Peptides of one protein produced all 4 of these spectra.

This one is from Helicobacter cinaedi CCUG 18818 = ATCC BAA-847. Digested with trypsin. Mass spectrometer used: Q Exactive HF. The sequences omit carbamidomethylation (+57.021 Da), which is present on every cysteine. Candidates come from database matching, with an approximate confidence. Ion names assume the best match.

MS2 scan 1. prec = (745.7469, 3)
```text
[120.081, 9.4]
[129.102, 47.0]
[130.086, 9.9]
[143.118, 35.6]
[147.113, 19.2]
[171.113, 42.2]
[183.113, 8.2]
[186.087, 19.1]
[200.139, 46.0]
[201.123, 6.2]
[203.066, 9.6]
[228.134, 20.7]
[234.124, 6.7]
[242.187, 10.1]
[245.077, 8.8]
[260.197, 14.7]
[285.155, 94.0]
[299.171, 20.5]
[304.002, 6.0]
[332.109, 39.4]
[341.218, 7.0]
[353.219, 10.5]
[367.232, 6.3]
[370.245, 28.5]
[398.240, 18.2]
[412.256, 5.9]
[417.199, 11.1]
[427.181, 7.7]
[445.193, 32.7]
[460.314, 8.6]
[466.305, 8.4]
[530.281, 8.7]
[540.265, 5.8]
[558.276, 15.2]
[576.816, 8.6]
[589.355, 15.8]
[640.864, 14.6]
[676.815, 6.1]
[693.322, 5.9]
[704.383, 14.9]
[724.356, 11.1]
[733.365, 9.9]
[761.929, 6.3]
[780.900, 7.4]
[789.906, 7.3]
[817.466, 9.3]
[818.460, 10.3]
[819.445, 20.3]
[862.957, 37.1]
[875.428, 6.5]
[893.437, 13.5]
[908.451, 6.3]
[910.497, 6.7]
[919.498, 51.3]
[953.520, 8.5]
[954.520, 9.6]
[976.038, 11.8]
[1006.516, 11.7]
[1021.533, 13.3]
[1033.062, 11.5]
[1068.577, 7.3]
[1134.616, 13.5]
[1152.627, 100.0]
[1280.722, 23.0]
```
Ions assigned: {"129.10": "y1-H2O", "130.09": "y1-NH3", "143.12": "a2", "147.11": "y1", "171.11": "b2", "183.11": "int. LS-H2O", "186.09": "int. AN", "200.14": "int. NI-CO", "201.12": "int. LS", "203.07": "int. SD", "228.13": "int. NI", "242.19": "y2-H2O", "245.08": "int. DE", "260.20": "y2", "285.16": "b3", "299.17": "int. ANI", "332.11": "int. SDE", "341.22": "int. NIL", "370.25": "a4", "398.24": "b4", "412.26": "int. ANIL", "445.19": "int. LSDE", "460.31": "y4", "576.82": "y10^2", "589.36": "y5", "640.86": "y11^2", "693.32": "int. PTHIDE", "704.38": "y6", "761.93": "y13^2", "817.47": "y7", "819.45": "y14^2", "862.96": "y15^2", "910.50": "y16-H2O^2", "919.50": "y16^2", "954.52": "y8", "976.04": "y17^2", "1033.06": "y18^2", "1068.58": "y19^2", "1134.62": "y10-H2O", "1152.63": "y10", "1280.72": "y11"}
ID: VANILSDEIKPTHIDESLLK
Match confidence: almost certain, 99%
Alternative assignments: none close

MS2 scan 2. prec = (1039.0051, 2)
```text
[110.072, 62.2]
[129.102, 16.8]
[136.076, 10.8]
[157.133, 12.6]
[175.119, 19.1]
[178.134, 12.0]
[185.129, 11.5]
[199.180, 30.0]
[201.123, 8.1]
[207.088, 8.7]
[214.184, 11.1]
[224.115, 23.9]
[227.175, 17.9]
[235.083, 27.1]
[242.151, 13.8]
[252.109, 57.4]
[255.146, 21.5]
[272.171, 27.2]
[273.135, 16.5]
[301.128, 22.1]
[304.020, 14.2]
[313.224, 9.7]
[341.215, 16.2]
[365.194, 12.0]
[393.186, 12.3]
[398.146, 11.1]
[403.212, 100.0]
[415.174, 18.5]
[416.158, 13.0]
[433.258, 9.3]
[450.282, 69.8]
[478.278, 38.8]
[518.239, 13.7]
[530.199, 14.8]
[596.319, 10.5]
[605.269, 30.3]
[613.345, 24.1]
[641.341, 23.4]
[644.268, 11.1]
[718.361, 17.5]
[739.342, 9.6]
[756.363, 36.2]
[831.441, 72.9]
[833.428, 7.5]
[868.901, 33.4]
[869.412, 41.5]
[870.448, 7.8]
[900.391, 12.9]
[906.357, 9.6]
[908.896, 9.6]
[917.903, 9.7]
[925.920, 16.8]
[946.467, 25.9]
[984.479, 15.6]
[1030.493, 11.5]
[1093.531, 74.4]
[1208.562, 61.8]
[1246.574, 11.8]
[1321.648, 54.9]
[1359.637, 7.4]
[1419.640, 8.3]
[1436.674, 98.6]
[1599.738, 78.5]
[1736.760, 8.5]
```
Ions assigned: {"110.07": "imm H", "136.08": "imm Y", "175.12": "y1", "199.18": "a2", "201.12": "int. LS", "224.12": "int. NH-CO", "227.18": "b2", "252.11": "int. NH", "255.15": "y2-NH3", "272.17": "y2", "273.14": "int. HY-CO", "301.13": "int. HY", "313.22": "a3", "341.22": "b3", "365.19": "int. INH", "403.21": "y3", "415.17": "int. NHY", "416.16": "int. HYD", "450.28": "a4", "478.28": "b4", "518.24": "y4", "530.20": "int. NHYD", "605.27": "y5", "613.35": "a5", "641.34": "b5", "718.36": "y6", "739.34": "b6-NH3", "756.36": "b6", "831.44": "y7", "868.90": "y14^2", "925.92": "y15^2", "946.47": "y8", "984.48": "b8", "1030.49": "parent-NH3^2", "1093.53": "y9", "1208.56": "y10", "1246.57": "b10", "1321.65": "y11", "1419.64": "y12-NH3", "1436.67": "y12", "1599.74": "y13"}
ID: IINHYDLDFDLLSDMPR
Match confidence: almost certain, 99%
Alternative assignments: none close

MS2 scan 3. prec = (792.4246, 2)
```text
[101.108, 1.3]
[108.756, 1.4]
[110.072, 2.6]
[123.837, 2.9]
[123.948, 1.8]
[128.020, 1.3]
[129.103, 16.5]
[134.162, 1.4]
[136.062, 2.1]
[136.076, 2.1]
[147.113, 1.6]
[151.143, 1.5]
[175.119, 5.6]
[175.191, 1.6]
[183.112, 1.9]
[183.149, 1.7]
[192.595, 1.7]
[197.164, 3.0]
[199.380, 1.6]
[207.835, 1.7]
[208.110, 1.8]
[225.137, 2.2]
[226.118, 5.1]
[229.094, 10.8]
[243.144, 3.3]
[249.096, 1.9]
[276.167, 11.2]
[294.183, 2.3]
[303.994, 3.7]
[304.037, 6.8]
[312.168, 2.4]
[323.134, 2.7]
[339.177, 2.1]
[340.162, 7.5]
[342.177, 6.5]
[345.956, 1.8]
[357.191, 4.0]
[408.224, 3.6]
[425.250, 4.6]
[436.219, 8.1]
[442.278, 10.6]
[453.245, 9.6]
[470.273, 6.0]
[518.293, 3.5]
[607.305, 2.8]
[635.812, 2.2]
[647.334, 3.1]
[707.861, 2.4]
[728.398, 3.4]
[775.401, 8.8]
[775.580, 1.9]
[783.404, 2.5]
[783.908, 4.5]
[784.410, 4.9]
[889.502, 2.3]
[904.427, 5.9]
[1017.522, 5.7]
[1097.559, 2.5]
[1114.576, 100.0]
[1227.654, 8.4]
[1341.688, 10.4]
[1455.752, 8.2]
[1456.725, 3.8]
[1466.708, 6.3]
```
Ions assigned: {"101.11": "a1", "175.12": "y1", "225.14": "b2-H2O", "226.12": "b2-NH3", "229.09": "int. NN", "243.14": "b2", "276.17": "y2", "339.18": "b3-H2O", "340.16": "b3-NH3", "342.18": "int. NNL", "357.19": "b3", "442.28": "a4", "453.25": "b4-NH3", "470.27": "b4", "518.29": "y4", "647.33": "y5", "775.40": "y6", "783.40": "parent-H2O^2", "783.91": "parent-NH3^2", "784.41": "parent-NH3^2 13C", "904.43": "y7", "1017.52": "y8", "1097.56": "y9-NH3", "1114.58": "y9", "1227.65": "y10", "1341.69": "y11", "1455.75": "y12"}
ID: KNNLPLEQELETR
Match confidence: almost certain, 99%
Alternative assignments: none close

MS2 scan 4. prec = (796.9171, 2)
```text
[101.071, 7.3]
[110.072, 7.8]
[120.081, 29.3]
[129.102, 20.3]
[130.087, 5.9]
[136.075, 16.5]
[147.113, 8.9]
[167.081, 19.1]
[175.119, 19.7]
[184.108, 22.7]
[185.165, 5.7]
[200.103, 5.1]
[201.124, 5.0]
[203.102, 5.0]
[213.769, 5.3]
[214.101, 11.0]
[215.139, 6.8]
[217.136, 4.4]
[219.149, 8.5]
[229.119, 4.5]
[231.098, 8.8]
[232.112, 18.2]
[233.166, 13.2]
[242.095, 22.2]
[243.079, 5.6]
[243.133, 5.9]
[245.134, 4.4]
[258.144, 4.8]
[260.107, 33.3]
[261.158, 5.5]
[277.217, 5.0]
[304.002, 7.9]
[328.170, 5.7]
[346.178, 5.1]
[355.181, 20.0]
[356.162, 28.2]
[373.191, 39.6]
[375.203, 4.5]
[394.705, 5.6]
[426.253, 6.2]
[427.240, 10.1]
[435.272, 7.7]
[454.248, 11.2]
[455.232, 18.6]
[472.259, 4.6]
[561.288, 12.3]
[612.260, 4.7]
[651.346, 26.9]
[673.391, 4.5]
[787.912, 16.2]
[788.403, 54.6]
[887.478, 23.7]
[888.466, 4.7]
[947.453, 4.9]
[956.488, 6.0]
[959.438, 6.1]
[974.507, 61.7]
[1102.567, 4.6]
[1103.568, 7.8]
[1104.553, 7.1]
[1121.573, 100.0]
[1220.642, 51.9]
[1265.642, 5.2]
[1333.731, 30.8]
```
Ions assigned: {"101.07": "a1", "110.07": "imm H", "120.08": "imm F", "175.12": "y1", "217.14": "int. ML-CO", "232.11": "a2", "233.17": "int. FL-CO", "242.10": "b2-H2O", "243.08": "b2-NH3", "245.13": "int. ML", "260.11": "b2", "261.16": "int. FL", "355.18": "b3-H2O", "356.16": "b3-NH3", "373.19": "b3", "394.71": "y6^2", "435.27": "y3", "454.25": "b4-H2O", "455.23": "b4-NH3", "472.26": "b4", "561.29": "y9^2", "651.35": "y5", "787.91": "parent-H2O^2", "788.40": "y6", "887.48": "y7", "956.49": "y8-H2O", "974.51": "y8", "1103.57": "y9-H2O", "1104.55": "y9-NH3", "1121.57": "y9", "1220.64": "y10", "1333.73": "y11"}
ID: QMLVFSVHSEFLR
Match confidence: almost certain, 99%
Alternative assignments: none close

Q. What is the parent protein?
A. Glycine--tRNA ligase beta subunit (glyS, A0AAI8MLD1).

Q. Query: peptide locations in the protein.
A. KNNLPLEQELETR (100-112), IINHYDLDFDLLSDMPR (503-519), VANILSDEIKPTHIDESLLK (598-617), QMLVFSVHSEFLR (675-687).

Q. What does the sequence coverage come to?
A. Coverage 9% (63/696 residues).